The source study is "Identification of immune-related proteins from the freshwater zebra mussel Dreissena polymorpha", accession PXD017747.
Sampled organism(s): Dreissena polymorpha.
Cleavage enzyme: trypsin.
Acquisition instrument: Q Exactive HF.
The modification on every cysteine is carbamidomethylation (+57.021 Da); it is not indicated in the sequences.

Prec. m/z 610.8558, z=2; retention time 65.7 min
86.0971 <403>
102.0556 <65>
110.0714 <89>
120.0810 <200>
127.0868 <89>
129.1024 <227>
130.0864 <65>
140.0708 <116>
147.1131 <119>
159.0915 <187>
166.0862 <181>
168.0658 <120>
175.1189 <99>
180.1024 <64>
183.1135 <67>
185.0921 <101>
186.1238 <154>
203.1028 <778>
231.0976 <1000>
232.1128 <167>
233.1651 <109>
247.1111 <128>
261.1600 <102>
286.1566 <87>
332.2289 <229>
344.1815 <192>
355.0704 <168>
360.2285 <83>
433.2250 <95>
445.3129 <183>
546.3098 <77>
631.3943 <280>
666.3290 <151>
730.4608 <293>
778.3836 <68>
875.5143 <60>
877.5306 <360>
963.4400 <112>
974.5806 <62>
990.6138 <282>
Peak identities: 147.1131: y1, 332.2289: y3, 445.3129: y4, 631.3943: y5, 730.4608: y6, 877.5306: y7, 990.6138: y8, 231.0976: b2, 344.1815: b3, 129.1024: y1-H2O, 130.0864: y1-NH3, 203.1028: a2, 186.1238: internal GK, 233.1651: internal LF-CO, 261.1600: internal LF, 286.1566: internal VW, 360.2285: internal LFV, 433.2250: internal FVW, 546.3098: internal LFVW, 86.0971: Imm-L/I, 102.0556: Imm-E, 120.0810: Imm-F, 159.0915: Imm-W
Peptide candidates:
  TELFVWIGKK (prob. 0.99)
Chemical formula: C60H93N13O14
Calculated mass: 1219.6965 Da
Mass error: +0.5 ppm
Share of listed intensity explained: 75%
Precursor neutral mass: 1219.697 Da